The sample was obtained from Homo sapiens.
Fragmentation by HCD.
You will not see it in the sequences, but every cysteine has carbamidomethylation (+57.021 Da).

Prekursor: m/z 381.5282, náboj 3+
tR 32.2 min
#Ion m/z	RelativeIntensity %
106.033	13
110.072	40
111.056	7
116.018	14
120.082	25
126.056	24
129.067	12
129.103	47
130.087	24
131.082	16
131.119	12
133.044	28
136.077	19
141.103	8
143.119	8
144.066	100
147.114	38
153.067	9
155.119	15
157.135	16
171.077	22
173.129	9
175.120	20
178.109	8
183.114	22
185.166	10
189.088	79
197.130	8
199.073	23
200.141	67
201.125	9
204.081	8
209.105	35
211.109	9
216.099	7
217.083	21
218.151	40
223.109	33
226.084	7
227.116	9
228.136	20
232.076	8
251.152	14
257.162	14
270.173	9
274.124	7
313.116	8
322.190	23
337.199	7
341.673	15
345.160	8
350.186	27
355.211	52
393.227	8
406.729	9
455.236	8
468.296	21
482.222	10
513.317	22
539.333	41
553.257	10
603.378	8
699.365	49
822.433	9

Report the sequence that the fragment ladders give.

Charge 3+ and m/z 381.5282 put the neutral mass of the precursor at 1141.563 Da.

Here is the y series, read from the C-terminus and starting from water plus a proton (19.018):
y1 147.114: +128.096 = K
y2 218.151: +71.037 = A
y3 355.211: +137.060 = H
y4 468.296: +113.085 = L/I
y5 539.333: +71.037 = A
y6 699.365: +160.032 = C(+57.02)
The gap from the last y ion to the whole peptide (MH+) is 443.21, which corresponds to a stretch that the mass alone does not identify

Result: <443.21>CALHAK, incomplete where a mass is shown. Leu and Ile weigh the same, so both are written L.

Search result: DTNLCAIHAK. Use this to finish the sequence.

The gap of 443.21 is DTNL, calculated 443.202.
Whole peptide: calculated 1141.555 Da, measured 1141.563.

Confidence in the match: confident, 99%
Assignments:
  110.07 Imm-H
  129.10 y1-18
  130.09 y1-17
  133.04 Imm-C(cam)
  147.11 y1
  178.11 y3^2
  189.09 a2
  199.07 b2-18
  200.14 y2-18
  201.13 y2-17
  217.08 b2
  218.15 y2
  270.17 y5^2
  313.12 b3-18
  322.19 internal-AIH
  337.20 y3-18
  341.67 y6-17^2
  345.16 internal-LCA
  350.19 y6^2
  355.21 y3
  393.23 internal-AIHA
  406.73 y7^2
  455.24 y8-17^2
  468.30 y4
  482.22 internal-CAIH
  539.33 y5
  699.37 y6